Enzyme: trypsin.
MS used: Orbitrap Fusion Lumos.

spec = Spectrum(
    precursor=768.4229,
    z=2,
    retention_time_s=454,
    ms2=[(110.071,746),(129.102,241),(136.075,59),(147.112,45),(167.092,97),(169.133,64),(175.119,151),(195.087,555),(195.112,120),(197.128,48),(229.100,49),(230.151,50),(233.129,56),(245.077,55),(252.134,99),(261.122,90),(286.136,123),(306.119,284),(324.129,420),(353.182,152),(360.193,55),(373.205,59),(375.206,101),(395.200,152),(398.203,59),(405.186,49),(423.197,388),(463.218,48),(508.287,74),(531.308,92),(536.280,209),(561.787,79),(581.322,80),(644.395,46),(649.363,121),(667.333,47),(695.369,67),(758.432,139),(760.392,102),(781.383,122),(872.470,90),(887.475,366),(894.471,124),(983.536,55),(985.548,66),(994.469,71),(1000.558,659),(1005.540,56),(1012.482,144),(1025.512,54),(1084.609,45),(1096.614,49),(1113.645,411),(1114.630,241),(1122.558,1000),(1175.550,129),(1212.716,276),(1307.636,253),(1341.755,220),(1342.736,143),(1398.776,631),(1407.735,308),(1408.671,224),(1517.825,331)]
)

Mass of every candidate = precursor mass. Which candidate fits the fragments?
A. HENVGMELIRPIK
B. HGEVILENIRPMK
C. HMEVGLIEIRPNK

HGEVILENIRPMK, choice B. Matched ions (b and y): 3 for A, 19 for B and 4 for C.

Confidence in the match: confident, 99%
Identified fragments: H immonium 110.071, y1-H2O 129.102, y1 147.112, a2 167.092, b2 195.087, int. PM 229.100, b3-H2O 306.119, b3 324.129, y3 375.206, a4 395.200, b4-H2O 405.186, b4 423.197, a5 508.287, y4 531.308, b5 536.280, b10++ 581.322, y5 644.395, b6 649.363, b12++ 695.369, y6 758.432, b7-H2O 760.392, y7 887.475, y8-NH3 983.536, y8 1000.558, b9 1005.540, y9-NH3 1096.614, y9 1113.645, y10 1212.716, y11 1341.755, y12 1398.776